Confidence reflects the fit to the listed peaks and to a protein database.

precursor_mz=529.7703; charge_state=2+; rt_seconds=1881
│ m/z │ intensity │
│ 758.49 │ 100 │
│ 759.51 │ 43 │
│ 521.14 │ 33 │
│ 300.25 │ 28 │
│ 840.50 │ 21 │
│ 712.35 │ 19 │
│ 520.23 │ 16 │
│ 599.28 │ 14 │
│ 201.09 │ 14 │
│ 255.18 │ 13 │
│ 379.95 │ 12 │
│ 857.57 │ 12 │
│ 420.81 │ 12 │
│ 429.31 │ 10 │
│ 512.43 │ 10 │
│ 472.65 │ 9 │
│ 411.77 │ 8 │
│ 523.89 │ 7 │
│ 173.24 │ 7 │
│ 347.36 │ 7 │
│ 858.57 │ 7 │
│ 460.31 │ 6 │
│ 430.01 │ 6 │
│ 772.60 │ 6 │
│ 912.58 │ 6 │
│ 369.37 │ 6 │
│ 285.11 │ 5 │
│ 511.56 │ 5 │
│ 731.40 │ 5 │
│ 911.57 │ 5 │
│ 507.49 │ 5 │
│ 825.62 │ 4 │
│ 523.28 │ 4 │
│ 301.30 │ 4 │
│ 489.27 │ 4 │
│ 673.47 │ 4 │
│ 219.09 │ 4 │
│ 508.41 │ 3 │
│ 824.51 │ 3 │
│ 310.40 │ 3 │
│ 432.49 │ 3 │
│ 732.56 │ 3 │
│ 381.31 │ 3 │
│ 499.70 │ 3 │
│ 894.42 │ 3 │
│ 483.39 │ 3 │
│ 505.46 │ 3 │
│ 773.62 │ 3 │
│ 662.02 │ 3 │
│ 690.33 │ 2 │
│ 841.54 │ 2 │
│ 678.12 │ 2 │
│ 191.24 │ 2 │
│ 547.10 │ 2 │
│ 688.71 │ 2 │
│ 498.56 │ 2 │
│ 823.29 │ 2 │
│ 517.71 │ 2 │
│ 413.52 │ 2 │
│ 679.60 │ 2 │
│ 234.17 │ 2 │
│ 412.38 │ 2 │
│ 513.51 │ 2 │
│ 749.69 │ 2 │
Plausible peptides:
1. FAQLSMAYK (99%)
Mods: none | Formula: C49H75N11O13S | Mass error: -0.6 ppm | Bond coverage: 8 of 8 | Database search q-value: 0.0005 | Observed mass: 1057.526 Da | Order taken from the database: none
Assigned peaks: 521.14 [precursor-18^2]; 300.25 [y5^2]; 840.50 [y7]; 712.35 [y6]; 599.28 [y5]; 201.09 [b2-18]; 420.81 [y7^2]; 512.43 [y4]; 347.36 [b3]; 460.31 [b4]; 912.58 [b8]; 731.40 [b7-18]; 911.57 [y8]; 219.09 [b2]; 310.40 [y2]; 732.56 [b7-18 iso1]; 381.31 [y3]; 841.54 [y7 iso1]; 191.24 [a2]; 513.51 [y4 iso1]

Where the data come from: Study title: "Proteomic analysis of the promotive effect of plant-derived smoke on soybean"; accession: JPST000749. Protein extraction and digestion followed by LC-MS/MS on an LTQ Orbitrap. Conditions of this sample: organism: Glycine max (soybean). Protease: trypsin. Data were collected on LTQ Orbitrap. Low-resolution MS/MS; allow 0.5 m/z on fragment masses.